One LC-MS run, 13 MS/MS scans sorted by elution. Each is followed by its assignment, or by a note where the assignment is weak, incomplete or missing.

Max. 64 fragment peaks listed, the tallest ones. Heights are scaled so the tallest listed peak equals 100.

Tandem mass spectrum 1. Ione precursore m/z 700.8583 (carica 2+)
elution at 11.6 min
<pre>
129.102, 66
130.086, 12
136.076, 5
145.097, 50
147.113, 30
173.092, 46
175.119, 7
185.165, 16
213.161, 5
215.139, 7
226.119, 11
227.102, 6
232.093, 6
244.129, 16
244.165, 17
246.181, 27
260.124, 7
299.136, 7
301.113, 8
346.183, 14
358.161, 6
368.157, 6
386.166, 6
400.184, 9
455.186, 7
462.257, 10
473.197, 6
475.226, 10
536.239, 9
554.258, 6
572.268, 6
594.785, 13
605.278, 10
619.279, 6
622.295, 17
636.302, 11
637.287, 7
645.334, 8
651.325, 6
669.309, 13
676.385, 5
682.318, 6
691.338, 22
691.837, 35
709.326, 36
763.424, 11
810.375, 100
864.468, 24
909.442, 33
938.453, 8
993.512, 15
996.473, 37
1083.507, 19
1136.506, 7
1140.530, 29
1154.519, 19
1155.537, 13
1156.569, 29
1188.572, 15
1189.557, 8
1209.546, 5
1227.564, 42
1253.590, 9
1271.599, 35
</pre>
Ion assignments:
129.102 y(1)-H2O
130.086 y(1)-NH3
136.076 imm Y
147.113 y(1)
226.119 b(2)-H2O
227.102 b(2)-NH3
244.129 b(2)
246.181 y(2)
462.257 y(4)
536.239 b(4)
619.279 b(5)-H2O
636.302 y(11)++
637.287 b(5)
676.385 y(6)
691.338 precursor-H2O++
691.837 precursor-NH3++
763.424 y(7)
864.468 y(8)
938.453 b(8)
993.512 y(9)
1136.506 b(10)-H2O
1154.519 b(10)
1156.569 y(10)
1253.590 b(11)
1271.599 y(11)
Best hit: KDYETSTLSEVK picked at isotope +1, 90%
Modified residues: none
Chemical formula: C60H98N14O24
Order not fixed by the main ion series: T7-L8, S9-E10

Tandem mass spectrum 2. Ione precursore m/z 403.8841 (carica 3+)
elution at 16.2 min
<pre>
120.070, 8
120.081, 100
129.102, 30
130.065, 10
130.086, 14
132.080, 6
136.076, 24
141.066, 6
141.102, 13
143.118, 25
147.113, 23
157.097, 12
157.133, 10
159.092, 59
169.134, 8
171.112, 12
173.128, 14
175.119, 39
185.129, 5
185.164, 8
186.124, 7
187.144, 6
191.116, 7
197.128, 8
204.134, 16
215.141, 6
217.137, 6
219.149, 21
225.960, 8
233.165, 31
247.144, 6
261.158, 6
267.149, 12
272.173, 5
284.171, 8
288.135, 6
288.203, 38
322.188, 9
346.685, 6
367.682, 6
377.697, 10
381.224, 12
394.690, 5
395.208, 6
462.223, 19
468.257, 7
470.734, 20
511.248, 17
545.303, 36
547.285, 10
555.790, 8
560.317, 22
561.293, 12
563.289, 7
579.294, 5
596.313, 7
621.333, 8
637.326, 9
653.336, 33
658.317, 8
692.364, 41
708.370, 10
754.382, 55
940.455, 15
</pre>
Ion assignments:
129.102 a(2)
130.086 y(1)-NH3
147.113 y(1)
157.097 b(2)
159.092 imm W
191.116 y(3)++
284.171 y(2)
377.697 y(7)++
381.224 y(3)
462.223 y(8)-NH3++
468.257 y(4)
470.734 y(8)++
555.790 y(10)++
579.294 y(5)-NH3
596.313 y(5)
653.336 y(6)
754.382 y(7)
940.455 y(8)
Best hit: VGLWTGQSPHK, 99%
Modified residues: none
Chemical formula: C55H84N16O15
Peptide ends: one end was not made by the enzyme
Order not fixed by the main ion series: none

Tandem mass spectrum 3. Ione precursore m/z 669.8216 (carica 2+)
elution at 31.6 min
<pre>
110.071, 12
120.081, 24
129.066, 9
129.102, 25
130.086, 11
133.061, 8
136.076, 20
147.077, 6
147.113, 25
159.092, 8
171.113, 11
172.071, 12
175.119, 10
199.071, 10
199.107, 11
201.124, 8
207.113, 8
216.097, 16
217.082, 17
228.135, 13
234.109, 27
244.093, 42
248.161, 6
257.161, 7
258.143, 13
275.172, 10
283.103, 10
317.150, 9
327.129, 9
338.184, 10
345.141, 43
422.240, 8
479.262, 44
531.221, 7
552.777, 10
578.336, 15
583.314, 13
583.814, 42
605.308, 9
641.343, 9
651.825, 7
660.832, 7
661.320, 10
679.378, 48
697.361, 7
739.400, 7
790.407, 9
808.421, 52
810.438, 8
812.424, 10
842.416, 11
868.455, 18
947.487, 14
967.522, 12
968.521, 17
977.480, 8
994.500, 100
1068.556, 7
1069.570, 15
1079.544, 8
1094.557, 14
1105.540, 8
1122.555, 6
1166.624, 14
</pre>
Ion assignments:
120.081 imm F
129.102 y(1)-H2O
130.086 y(1)-NH3
147.113 y(1)
159.092 imm W
199.071 b(2)-H2O
201.124 internal-TV
216.097 internal-N[Deamidated]Q-CO
217.082 b(2)
244.093 internal-N[Deamidated]Q
257.161 y(2)-H2O
258.143 y(2)-NH3
275.172 y(2)
317.150 a(3)
327.129 b(3)-H2O
345.141 b(3)
422.240 y(3)
479.262 y(4)
531.221 b(4)
552.777 y(9)-H2O++
578.336 y(5)
679.378 y(6)
790.407 y(7)-H2O
808.421 y(7)
977.480 y(8)-NH3
994.500 y(8)
1105.540 y(9)-NH3
1122.555 y(9)
Best hit: TN[Deamidated]QWETVGFQK, 98%
Modified residues: deamidation on N2
Chemical formula: C60H87N15O20
Order not fixed by the main ion series: T1-N2

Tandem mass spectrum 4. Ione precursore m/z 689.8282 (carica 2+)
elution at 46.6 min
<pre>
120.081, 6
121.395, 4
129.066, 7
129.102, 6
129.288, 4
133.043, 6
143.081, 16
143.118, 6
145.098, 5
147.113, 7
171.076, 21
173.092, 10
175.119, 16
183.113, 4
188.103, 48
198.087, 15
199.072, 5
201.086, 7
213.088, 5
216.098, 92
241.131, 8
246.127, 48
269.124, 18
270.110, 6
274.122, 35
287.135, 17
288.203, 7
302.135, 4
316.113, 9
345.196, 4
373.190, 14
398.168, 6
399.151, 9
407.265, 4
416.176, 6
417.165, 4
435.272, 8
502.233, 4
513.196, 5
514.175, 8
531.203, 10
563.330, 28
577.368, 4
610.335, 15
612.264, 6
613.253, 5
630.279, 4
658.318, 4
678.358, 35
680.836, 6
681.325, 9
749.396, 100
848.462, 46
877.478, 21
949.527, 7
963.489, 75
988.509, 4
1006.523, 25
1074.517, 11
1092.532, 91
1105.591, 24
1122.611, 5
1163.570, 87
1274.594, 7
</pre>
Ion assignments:
120.081 imm F
145.098 internal-TA-CO
173.092 internal-TA
175.119 y(1)
188.103 a(2)
198.087 b(2)-H2O
199.072 b(2)-NH3
201.086 internal-AE
216.098 b(2)
269.124 b(3)-H2O
270.110 b(3)-NH3
287.135 b(3)
288.203 y(2)
302.135 internal-TAE
316.113 internal-AED
398.168 b(4)-H2O
399.151 b(4)-NH3
416.176 b(4)
417.165 internal-TAED
435.272 y(3)
513.196 b(5)-H2O
514.175 b(5)-NH3
531.203 b(5)
563.330 y(4)
612.264 b(6)-H2O
613.253 b(6)-NH3
630.279 b(6)
678.358 y(5)
681.325 precursor-NH3++
749.396 y(6)
848.462 y(7)
963.489 y(8)
1074.517 y(9)-H2O
1092.532 y(9)
1163.570 y(10)
Best hit: NTAEDVADQFLR, 90%
Modified residues: none
Chemical formula: C58H91N17O22
Peptide ends: one end was not made by the enzyme
Order not fixed by the main ion series: N1-T2

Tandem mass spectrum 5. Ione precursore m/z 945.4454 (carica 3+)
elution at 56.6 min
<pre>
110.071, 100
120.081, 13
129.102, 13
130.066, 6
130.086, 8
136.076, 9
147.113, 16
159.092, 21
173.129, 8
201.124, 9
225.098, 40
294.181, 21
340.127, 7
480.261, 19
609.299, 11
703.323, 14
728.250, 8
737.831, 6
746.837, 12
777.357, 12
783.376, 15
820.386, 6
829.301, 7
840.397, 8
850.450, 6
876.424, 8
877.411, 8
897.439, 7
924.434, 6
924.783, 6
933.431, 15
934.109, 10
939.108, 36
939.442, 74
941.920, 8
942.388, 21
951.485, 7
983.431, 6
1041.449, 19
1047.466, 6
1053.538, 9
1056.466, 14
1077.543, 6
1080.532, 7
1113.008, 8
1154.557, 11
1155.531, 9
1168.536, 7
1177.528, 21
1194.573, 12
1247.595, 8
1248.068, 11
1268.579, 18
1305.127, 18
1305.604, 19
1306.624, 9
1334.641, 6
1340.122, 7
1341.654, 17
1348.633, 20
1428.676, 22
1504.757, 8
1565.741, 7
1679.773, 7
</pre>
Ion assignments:
110.071 imm H
120.081 imm F
129.102 y(1)-H2O
130.086 y(1)-NH3
147.113 y(1)
159.092 imm W
225.098 b(2)
294.181 y(2)
340.127 b(3)
480.261 y(3)
609.299 y(4)
703.323 b(13)++
728.250 b(7)
737.831 b(14)-H2O++
746.837 b(14)++
783.376 y(12)++
820.386 b(15)++
829.301 b(8)
840.397 y(13)++
850.450 y(6)
939.108 precursor-H2O+++
939.442 precursor-NH3+++
941.920 b(17)++
942.388 b(9)
951.485 y(7)
983.431 b(18)-H2O++
1041.449 b(10)
1047.466 b(19)-H2O++
1053.538 y(17)++
1056.466 b(19)++
1080.532 y(8)
1113.008 b(20)++
1168.536 b(21)-H2O++
1177.528 b(21)++
1194.573 y(9)
1247.595 y(21)++
1268.579 b(12)
1305.127 y(22)++
1340.122 y(23)-NH3++
1341.654 y(10)
1348.633 y(23)++
1428.676 y(11)
1565.741 y(12)
1679.773 y(13)
Best hit: HSDGSEDTLVLNHSFNETQIEWFK picked at isotope +1, 99%
Modified residues: none
Chemical formula: C125H181N33O43
Order not fixed by the main ion series: G4-D7

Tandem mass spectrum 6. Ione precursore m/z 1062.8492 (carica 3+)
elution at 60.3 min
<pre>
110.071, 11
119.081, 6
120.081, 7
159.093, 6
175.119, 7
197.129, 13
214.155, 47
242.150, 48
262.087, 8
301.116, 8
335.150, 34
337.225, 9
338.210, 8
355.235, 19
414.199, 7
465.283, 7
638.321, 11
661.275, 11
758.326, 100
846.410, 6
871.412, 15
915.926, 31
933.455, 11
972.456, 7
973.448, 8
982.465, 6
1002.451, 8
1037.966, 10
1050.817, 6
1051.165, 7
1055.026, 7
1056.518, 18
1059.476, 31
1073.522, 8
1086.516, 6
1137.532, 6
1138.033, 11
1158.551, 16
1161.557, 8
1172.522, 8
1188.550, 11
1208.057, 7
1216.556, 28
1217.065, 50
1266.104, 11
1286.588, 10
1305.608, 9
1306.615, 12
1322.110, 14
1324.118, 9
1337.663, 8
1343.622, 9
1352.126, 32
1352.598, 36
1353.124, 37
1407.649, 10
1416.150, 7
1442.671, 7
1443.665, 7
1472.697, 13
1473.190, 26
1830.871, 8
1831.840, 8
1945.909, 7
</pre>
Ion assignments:
110.071 imm H
120.081 imm F
175.119 y(1)
214.155 a(2)
242.150 b(2)
301.116 internal-QGD
335.150 y(2)
337.225 b(3)-H2O
338.210 b(3)-NH3
355.235 b(3)
414.199 internal-LQGD
465.283 b(4)-H2O
638.321 b(6)-NH3
661.275 y(5)
758.326 y(6)
871.412 y(7)
915.926 y(15)++
973.448 y(16)++
1002.451 y(8)
1055.026 b(19)-H2O++
1056.518 precursor-H2O+++
1059.476 y(9)
1137.532 y(19)++
1138.033 y(19)++ iso1
1158.551 y(10)
1208.057 y(21)-NH3++
1216.556 y(21)++
1217.065 y(21)++ iso1
1266.104 y(22)++
1305.608 y(11)
1306.615 y(11) iso1
1337.663 b(13)-H2O
1343.622 y(24)-NH3++
1352.126 y(24)++
1407.649 y(25)-NH3++
1416.150 y(25)++
1442.671 y(12)
1443.665 y(12) iso1
1472.697 y(26)++
1473.190 y(26)++ iso1
1830.871 y(15)
Best hit: QILQGDVGTTVQDPYQHFVGMLPPNDC[Carbamidomethyl]R picked at isotope +1, 99%
Modified residues: carbamidomethylation on C27
Chemical formula: C138H213N39O44S2
Order not fixed by the main ion series: Q1-I2, G5-D6, G8-T9, T10-Q12, P14-Q16, P24-D26

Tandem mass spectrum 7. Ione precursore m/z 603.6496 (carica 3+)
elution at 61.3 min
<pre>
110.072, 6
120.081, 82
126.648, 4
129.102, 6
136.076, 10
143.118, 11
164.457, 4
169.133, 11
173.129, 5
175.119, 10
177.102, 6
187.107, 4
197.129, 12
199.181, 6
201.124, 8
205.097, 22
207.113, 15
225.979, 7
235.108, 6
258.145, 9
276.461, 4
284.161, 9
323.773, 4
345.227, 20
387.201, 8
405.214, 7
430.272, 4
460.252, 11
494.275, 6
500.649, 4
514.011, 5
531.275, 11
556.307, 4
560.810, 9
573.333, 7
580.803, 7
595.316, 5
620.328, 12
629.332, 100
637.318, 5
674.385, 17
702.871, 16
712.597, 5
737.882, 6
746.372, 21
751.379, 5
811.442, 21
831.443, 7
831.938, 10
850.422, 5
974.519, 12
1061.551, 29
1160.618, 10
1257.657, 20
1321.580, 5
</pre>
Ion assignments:
110.072 imm H
120.081 imm F
136.076 imm Y
169.133 internal-PV-CO
173.129 internal-IS-CO
175.119 y(1)
177.102 a(2)
187.107 internal-VS
197.129 internal-PV
201.124 internal-IS
205.097 b(2)
207.113 internal-SF-CO
235.108 internal-SF
258.145 internal-GIS
284.161 internal-PVS
345.227 y(3)
387.201 b(4)-H2O
405.214 b(4)
460.252 y(4)
531.275 y(9)++
556.307 y(5)-NH3
573.333 y(5)
580.803 y(10)++
620.328 y(11)-H2O++
629.332 y(11)++
674.385 y(6)
702.871 y(12)++
737.882 y(13)-NH3++
746.372 y(13)++
811.442 y(7)
831.443 y(15)++
831.938 y(15)++ iso1
974.519 y(8)
1061.551 y(9)
1160.618 y(10)
1257.657 y(11)
Best hit: FGISFPVSYHTLN[Deamidated]GIR, 99%
Modified residues: deamidation on N13
Chemical formula: C85H125N21O23
Order not fixed by the main ion series: G14-I15

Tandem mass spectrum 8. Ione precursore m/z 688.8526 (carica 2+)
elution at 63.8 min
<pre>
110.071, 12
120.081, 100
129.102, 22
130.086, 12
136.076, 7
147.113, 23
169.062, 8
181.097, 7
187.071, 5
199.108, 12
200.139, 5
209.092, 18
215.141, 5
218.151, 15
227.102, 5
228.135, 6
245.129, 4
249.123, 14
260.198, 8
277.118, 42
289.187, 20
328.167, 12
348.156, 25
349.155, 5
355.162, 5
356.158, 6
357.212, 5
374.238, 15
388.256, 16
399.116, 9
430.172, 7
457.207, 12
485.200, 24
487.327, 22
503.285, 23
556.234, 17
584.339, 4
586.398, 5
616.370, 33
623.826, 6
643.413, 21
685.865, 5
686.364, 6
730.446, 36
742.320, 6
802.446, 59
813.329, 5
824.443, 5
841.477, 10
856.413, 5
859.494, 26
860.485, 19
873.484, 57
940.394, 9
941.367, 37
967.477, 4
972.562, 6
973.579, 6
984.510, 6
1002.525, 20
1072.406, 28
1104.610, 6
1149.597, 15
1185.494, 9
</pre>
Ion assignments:
120.081 imm F
129.102 y(1)-H2O
130.086 y(1)-NH3
147.113 y(1)
199.108 a(2)
200.139 y(2)-H2O
209.092 b(2)-H2O
218.151 y(2)
227.102 b(2)
245.129 internal-PF
249.123 internal-FE-CO
277.118 internal-FE
289.187 y(3)
348.156 internal-FEA
356.158 b(3)-H2O
388.256 y(4)
485.200 b(4)-H2O
503.285 y(5)
556.234 b(5)-H2O
616.370 y(6)
623.826 y(11)++
742.320 b(6)-H2O
802.446 y(7)
873.484 y(8)
984.510 y(9)-H2O
1002.525 y(9)
1149.597 y(10)
Best hit: EPFEAWLDVAAK picked at isotope +1, 99%
Modified residues: none
Chemical formula: C65H94N14O19
Order not fixed by the main ion series: none

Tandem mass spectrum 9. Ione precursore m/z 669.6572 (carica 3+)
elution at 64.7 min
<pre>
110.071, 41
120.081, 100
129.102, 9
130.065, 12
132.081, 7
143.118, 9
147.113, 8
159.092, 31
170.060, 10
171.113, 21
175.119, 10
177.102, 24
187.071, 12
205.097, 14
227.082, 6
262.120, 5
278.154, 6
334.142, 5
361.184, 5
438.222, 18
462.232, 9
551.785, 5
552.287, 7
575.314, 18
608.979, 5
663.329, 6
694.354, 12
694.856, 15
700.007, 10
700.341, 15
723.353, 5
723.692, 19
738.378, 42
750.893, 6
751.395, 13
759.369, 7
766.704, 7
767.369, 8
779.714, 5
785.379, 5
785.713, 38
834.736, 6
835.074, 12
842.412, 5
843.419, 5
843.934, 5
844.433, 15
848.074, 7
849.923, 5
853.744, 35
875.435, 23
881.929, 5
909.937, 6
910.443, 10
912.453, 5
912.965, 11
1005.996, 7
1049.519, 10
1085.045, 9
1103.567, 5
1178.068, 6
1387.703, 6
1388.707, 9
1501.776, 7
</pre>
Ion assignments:
110.071 imm H
120.081 imm F
129.102 y(1)-H2O
147.113 y(1)
159.092 imm W
278.154 y(2)
751.395 y(6)
759.369 y(12)++
909.937 y(15)++
910.443 y(15)++ iso1
Best hit: WGPFSNLWEHNM[Oxidation]LVMK picked at isotope +2, 65%

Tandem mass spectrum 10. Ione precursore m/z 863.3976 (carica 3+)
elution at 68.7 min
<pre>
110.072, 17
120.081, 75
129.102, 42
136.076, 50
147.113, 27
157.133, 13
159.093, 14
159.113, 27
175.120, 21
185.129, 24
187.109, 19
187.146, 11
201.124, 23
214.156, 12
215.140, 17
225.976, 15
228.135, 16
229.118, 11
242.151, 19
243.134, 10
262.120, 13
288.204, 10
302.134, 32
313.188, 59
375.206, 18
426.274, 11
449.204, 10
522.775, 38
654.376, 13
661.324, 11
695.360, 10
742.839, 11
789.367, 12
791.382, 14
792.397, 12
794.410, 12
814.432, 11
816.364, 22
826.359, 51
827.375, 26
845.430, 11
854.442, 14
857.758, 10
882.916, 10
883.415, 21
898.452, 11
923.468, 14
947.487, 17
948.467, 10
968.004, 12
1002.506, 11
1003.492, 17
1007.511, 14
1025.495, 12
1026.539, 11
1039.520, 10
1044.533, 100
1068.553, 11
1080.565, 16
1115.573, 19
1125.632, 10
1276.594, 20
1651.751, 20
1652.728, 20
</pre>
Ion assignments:
110.072 imm H
120.081 imm F
129.102 y(1)-H2O
136.076 imm Y
147.113 y(1)
159.113 a(2)
187.109 b(2)
302.134 b(3)
375.206 internal-FIN
449.204 b(4)
826.359 y(13)++
Best hit: SVDFINFIPDYPHTEFTQEC[Carbamidomethyl]K picked at isotope +1, 50%; SVDFIN[Deamidated]FIPDYPHTEFTQEC[Carbamidomethyl]K, 10%

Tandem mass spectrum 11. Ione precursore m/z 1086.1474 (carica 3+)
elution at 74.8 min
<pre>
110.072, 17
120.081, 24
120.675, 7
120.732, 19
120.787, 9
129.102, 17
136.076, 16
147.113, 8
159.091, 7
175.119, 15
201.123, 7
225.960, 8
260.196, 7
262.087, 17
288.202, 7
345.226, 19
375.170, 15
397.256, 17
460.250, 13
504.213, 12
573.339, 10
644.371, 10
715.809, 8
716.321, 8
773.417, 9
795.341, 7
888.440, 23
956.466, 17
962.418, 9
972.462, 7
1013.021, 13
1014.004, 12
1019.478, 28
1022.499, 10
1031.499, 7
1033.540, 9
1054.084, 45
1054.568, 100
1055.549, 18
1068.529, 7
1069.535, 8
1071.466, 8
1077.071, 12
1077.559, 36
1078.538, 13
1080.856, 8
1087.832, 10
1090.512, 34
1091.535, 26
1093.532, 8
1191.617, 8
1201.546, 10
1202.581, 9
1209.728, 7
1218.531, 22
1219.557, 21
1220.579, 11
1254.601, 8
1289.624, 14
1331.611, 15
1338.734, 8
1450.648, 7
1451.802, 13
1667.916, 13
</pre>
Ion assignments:
120.081 imm F
136.076 imm Y
175.119 y(1)
288.202 y(2)
345.226 y(3)
375.170 b(3)
460.250 y(4)
504.213 b(4)
573.339 y(5)
644.371 y(6)
716.321 y(13)-H2O++
773.417 y(7)
795.341 b(6)
888.440 y(8)
1019.478 y(9)
1071.466 b(8)
1090.512 y(10)
1201.546 y(11)-NH3
1218.531 b(9)
1289.624 y(12)
1331.611 b(10)
Best hit: MDKEQYEFFISVDSSC[Carbamidomethyl]AQAMDEAIDGLR picked at isotope +1, 90%; MDKEQYEFFISVDSSC[Carbamidomethyl]AQ[Deamidated]AMDEAIDGLR, 5%
Modified residues: carbamidomethylation on C16
Chemical formula: C138H211N35O50S3
Order not fixed by the main ion series: M1-K3, Q5-Y6, E7-F8, S11-C16, A17-Q18

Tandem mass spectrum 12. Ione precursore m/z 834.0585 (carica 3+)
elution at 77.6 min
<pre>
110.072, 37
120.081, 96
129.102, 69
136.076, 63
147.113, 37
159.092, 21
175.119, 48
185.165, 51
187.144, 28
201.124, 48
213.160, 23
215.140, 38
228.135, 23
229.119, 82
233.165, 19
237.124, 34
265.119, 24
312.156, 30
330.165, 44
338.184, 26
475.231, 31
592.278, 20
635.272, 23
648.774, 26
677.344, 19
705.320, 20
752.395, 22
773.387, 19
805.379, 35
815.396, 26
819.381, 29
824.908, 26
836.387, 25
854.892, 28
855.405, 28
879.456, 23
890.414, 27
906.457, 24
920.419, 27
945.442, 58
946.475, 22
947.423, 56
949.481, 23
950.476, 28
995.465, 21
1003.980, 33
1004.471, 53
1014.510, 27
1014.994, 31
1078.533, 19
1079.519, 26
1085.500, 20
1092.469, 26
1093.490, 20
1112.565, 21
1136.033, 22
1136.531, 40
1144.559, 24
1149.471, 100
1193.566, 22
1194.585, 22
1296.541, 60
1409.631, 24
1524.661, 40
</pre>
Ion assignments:
110.072 imm H
120.081 imm F
136.076 imm Y
175.119 y(1)
201.124 a(2)
228.135 internal-LN
229.119 b(2)
237.124 internal-TY-CO
265.119 internal-TY
312.156 b(3)-H2O
330.165 b(3)
338.184 y(2)
635.272 y(4)
648.774 y(11)++
705.320 y(12)++
773.387 b(7)-H2O
805.379 y(6)
819.381 y(14)++
854.892 y(15)++
890.414 y(16)++
920.419 y(7)
947.423 y(17)++
995.465 y(18)-NH3++
1003.980 y(18)++
1085.500 y(19)++
1092.469 y(9)
1136.033 y(20)++
1136.531 y(20)++ iso1
1149.471 y(10)
1193.566 y(21)++
1296.541 y(11)
1409.631 y(12)
1524.661 y(13)
Best hit: IDTYLNAALDLFGGDDGLC[Carbamidomethyl]HYR picked at isotope +1, 99%
Modified residues: carbamidomethylation on C19
Chemical formula: C110H163N29O36S
Order not fixed by the main ion series: G14-D15, G17-L18, C19-H20

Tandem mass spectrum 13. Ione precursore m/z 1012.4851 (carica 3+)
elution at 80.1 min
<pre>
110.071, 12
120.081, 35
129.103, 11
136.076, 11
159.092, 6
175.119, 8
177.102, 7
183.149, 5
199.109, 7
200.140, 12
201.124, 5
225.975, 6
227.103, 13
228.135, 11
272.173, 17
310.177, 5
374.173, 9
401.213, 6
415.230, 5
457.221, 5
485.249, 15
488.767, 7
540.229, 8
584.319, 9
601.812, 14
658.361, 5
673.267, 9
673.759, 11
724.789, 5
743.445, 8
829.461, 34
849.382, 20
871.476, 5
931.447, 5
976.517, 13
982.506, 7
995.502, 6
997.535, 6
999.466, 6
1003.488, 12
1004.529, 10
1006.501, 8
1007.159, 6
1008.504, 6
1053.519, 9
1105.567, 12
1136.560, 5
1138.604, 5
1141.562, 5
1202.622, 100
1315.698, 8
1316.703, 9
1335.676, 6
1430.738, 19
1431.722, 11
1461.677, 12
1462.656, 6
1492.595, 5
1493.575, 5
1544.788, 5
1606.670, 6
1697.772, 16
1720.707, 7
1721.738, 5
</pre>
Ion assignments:
129.103 y(1)-H2O
136.076 imm Y
159.092 imm W
200.140 a(2)
228.135 b(2)
310.177 y(2)
485.249 b(4)
540.229 y(4)
584.319 b(5)
849.382 y(14)++
982.506 b(9)
1006.501 precursor-H2O+++
1053.519 y(8)
1138.604 b(11)
1697.772 y(14)
Best hit: [Carbamidomethyl]-GLWAVVNNAGVSIPSANC[Carbamidomethyl]DWLTIDDYK, 35%

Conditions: Sample species: Scophthalmus maximus. The sample: material: liver lipid droplets; time: 48 hours post-injection; treatment: PBS injection (control). Digestion of the proteins employed trypsin. MS instrument: Q Exactive HF | fragmentation: HCD.